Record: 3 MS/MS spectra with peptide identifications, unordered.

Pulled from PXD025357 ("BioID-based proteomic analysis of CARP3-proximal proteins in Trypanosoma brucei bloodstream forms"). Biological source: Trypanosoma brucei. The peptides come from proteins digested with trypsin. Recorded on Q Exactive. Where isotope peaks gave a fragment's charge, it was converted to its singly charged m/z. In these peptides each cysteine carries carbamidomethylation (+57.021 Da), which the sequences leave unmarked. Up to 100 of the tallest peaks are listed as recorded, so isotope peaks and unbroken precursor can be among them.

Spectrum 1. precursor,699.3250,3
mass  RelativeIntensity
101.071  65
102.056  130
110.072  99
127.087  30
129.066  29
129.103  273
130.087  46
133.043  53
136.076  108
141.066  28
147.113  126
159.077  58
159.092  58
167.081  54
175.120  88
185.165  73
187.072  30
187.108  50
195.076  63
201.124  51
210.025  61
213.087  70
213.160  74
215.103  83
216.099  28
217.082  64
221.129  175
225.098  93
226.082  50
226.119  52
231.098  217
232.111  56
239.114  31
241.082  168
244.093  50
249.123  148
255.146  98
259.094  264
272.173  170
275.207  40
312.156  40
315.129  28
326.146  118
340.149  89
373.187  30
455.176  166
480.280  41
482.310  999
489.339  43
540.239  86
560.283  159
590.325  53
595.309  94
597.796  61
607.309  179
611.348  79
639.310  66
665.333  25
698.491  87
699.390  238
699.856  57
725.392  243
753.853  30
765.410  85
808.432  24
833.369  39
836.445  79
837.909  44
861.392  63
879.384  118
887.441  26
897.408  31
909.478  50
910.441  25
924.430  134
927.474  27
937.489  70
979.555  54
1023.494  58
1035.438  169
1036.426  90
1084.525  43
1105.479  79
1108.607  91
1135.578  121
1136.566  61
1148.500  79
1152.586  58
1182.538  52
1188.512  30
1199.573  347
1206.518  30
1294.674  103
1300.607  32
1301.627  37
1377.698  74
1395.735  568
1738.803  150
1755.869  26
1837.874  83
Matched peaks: {"175.12": "y1+ +R", "272.17": "y2+ +P", "482.31": "y4+ +PL", "611.35": "y5+ +E", "725.39": "y6+ +N", "1199.57": "y10+", "1300.61": "y11+ +T", "1738.80": "y15+", "1837.87": "y16+ +V", "259.09": "b2+ +EE", "897.41": "b8+", "255.15": "y2-NH3+", "808.43": "y7-CH4SO+", "909.48": "y8-CH4SO+", "1084.53": "y9-H2O+", "1135.58": "y10-CH4SO+", "1182.54": "y10-NH3+", "753.85": "y13-H2O++", "861.39": "y15-NH3++", "910.44": "y16-H2O++", "241.08": "b2-H2O+", "340.15": "b3-H2O+", "455.18": "b4-H2O+", "879.38": "b8-H2O+", "1105.48": "b10-H2O+", "1206.52": "b11-H2O+", "102.06": "a1+", "231.10": "a2+", "187.11": "internal VS", "215.10": "internal VD", "216.10": "internal NE-CO", "225.10": "internal SH", "226.08": "internal NE-H2O", "239.11": "internal HT", "244.09": "internal NE", "326.15": "internal SHT", "110.07": "imm H"}
Candidate sequences:
1. EEVDVSHTPETM[Oxidation]NEPLPR | very high, 99%
Formula: C87H138N24O34S | Theoretical neutral mass: 2094.9528 Da | Mass error: +0.2 ppm | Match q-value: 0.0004

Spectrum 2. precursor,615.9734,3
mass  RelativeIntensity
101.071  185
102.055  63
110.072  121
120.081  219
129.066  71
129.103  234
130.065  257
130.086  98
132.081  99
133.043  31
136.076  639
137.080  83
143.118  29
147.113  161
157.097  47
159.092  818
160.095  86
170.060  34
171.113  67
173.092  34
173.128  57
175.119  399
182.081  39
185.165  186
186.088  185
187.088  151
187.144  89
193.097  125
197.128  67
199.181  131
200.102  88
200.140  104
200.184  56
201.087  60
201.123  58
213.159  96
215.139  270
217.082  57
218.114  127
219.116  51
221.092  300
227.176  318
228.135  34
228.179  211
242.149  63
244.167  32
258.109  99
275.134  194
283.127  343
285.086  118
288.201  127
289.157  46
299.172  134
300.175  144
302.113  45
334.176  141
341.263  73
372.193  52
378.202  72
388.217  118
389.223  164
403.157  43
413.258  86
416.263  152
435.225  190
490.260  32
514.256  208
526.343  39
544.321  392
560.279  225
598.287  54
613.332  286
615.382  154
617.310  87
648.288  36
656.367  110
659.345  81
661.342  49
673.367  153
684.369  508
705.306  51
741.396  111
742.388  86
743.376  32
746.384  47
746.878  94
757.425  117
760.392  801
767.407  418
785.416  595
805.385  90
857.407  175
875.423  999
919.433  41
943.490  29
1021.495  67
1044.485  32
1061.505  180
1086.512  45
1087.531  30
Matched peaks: {"175.12": "y1+ +R", "288.20": "y2+ +L", "416.26": "y3+ +Q", "544.32": "y4+ +Q", "673.37": "y5+ +E", "760.39": "y6+ +S", "875.42": "y7+ +D", "1061.51": "y8+ +W", "514.26": "b4+", "613.33": "b5+ +V", "684.37": "b6+ +A", "785.42": "b7+ +T", "1086.51": "b9+ +WD", "742.39": "y6-H2O+", "743.38": "y6-NH3+", "372.19": "y6-NH3++", "857.41": "y7-H2O+", "1044.49": "y8-NH3+", "334.18": "b6-NH3++", "767.41": "b7-H2O+", "102.06": "a1+", "757.43": "a7+", "143.12": "internal VA-CO", "171.11": "internal VA", "173.09": "internal AT", "217.08": "internal SE", "242.15": "internal QL", "258.11": "internal EQ", "302.11": "internal WD", "101.07": "imm Q", "159.09": "imm W", "160.10": "imm W isotope"}
Candidate sequences:
1. ERVEVATWDSEQQLR | very high, 99%
Formula: C78H124N24O28 | Theoretical neutral mass: 1844.9017 Da | Mass error: -1.8 ppm | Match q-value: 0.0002

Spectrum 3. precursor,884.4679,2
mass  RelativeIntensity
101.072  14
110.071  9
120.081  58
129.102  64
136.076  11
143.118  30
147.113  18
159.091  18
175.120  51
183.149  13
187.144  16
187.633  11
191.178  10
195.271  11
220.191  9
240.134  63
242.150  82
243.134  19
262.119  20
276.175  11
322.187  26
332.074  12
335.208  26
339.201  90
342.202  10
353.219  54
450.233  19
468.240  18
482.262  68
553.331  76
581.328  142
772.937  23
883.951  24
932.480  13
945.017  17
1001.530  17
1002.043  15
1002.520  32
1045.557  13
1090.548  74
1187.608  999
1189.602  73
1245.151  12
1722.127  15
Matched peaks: {"175.12": "y1+ +R", "1090.55": "y9+", "1187.61": "y10+ +P", "240.13": "b2+ +[Gln->pyro-Glu]-QK", "353.22": "b3+ +L", "482.26": "b4+ +E", "581.33": "b5+ +V", "335.21": "b3-H2O+", "553.33": "a5+", "243.13": "internal LE", "342.20": "internal LEV", "101.07": "imm Q", "120.08": "imm F"}
Candidate sequences:
1. [Gln->pyro-Glu]-QKLEVPPEVQSVFER | high, 90%
Formula: C80H126N20O25 | Theoretical neutral mass: 1766.9203 Da | Mass error: +0.5 ppm | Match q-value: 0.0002